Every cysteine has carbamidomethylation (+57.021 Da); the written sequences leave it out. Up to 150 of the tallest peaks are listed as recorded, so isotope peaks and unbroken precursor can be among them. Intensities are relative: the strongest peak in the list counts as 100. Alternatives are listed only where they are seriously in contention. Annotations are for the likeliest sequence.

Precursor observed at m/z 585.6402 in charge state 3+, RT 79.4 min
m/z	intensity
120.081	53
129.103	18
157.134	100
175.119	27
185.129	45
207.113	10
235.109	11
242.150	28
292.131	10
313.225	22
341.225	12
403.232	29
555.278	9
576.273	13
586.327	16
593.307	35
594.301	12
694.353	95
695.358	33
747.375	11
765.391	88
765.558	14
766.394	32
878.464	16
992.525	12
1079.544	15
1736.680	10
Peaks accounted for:
| m/z | ion |
|---|---|
| 175.119 | y1+ |
| 403.232 | y3+ |
| 593.307 | y4+ |
| 694.353 | y5+ |
| 765.391 | y6+ |
| 992.525 | y8+ |
| 1079.544 | y9+ |
| 185.129 | b2+ |
| 242.150 | b3+ |
| 341.225 | b4+ |
| 576.273 | y4-NH3+ |
| 747.375 | y6-H2O+ |
| 157.134 | a2+ |
| 313.225 | a4+ |
| 207.113 | int(FS-CO) |
| 235.109 | int(FS) |
| 292.131 | int(TW[Trp->Kynurenin]) |
| 120.081 | Imm-F |
| 695.358 | y5+ isotope |
| 766.394 | y6+ isotope |
Possible peptides:
- ALGVFSTSNLATW[Trp->Kynurenin]LDR (confidence 90%)
Theoretical neutral mass: 1753.8999 Da
Precursor mass error: -0.6 ppm
Intensity explained: 88%
Cleavages seen: 10 of 15
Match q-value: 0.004
Neutral mass: 1753.899 Da
Order taken from the database: A1-L2, F5-T7, N9-L10, L14-D15

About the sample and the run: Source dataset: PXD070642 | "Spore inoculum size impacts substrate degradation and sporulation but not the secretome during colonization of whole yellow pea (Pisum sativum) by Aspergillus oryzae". Species listed for the study: Lathyrus oleraceus and Aspergillus oryzae RIB40. Sample conditions: material: aqueous extract of colonized pea; time: 7 days; medium: whole yellow pea (solid-state fermentation). The peptides come from proteins digested with trypsin. Instrument for these spectra: Orbitrap Exploris 480.